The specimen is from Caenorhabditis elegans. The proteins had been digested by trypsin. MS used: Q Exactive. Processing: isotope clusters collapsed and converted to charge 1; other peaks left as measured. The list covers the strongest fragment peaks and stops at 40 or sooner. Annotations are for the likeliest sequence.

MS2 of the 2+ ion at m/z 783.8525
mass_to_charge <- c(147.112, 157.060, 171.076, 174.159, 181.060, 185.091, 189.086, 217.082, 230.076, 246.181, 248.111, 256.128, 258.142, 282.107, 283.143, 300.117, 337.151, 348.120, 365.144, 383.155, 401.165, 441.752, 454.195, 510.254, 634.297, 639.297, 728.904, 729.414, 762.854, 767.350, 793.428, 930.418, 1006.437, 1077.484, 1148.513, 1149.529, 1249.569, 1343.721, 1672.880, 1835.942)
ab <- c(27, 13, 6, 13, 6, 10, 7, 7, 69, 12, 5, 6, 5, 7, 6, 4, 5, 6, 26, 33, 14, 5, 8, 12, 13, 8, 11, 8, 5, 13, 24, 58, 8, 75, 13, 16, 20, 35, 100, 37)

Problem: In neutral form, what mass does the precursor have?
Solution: 1565.690 Da, found by subtracting 1.00728 from the m/z and multiplying the difference by 2.

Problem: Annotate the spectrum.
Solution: y1 +K 147.112, y4 +SFE 510.254, y5 +E 639.297, y6 +Q 767.350, y7 +Y 930.418, y8 +F 1077.484, y9 +A 1148.513, y10 +T 1249.569, b2 +ES 217.082, y2-H2O 258.142, b3-H2O 300.117, b4-H2O 401.165, a2 189.086

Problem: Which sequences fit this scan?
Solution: ESTTAFYQESFEK (prob. 99%)